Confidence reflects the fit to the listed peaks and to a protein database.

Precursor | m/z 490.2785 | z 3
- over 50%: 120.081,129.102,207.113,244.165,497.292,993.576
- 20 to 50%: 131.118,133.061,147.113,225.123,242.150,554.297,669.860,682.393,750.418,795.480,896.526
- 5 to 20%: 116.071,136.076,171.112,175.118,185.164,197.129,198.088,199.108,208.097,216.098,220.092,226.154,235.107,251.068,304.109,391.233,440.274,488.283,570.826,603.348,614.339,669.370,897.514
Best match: IQSFPTLKYFPK
Confidence: 0.99
Mods: none
Chemical formula: C73H109N15O17
Theoretical neutral mass: 1467.8126 Da
Precursor mass error: +0.7 ppm
Matched intensity: 82%
Cleavages seen: 10 of 11
Fragment assignments:
ion	m/z
y8++	497.292
internal SF-CO	207.113
immonium F	120.081
y8	993.576
y2	244.165
y1-H2O	129.102
internal PTLKYF	750.418
y11-NH3++	669.860
y7	896.526
b2-NH3	225.123
b2	242.150
y4	554.297
y1	147.113
y6	795.480
y5	682.393
immonium Y	136.076
internal SF	235.107
y3	391.233
y11-H2O++	669.370
b8-H2O	897.514
internal QS	216.098
y2-H2O	226.154
internal PT	199.108
internal PT-CO	171.112
internal PTLKY	603.348
y10++	614.339
y9++	570.826
internal QS-H2O	198.088
y8-H2O++	488.283

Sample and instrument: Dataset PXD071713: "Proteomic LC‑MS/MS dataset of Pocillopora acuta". The origin of the sample is Pocillopora acuta. Experimental condition: material: whole larvae (pool of 10); time: planula larva. Digestion enzyme: trypsin. Acquisition details: instrument Q Exactive HF, fragmentation HCD.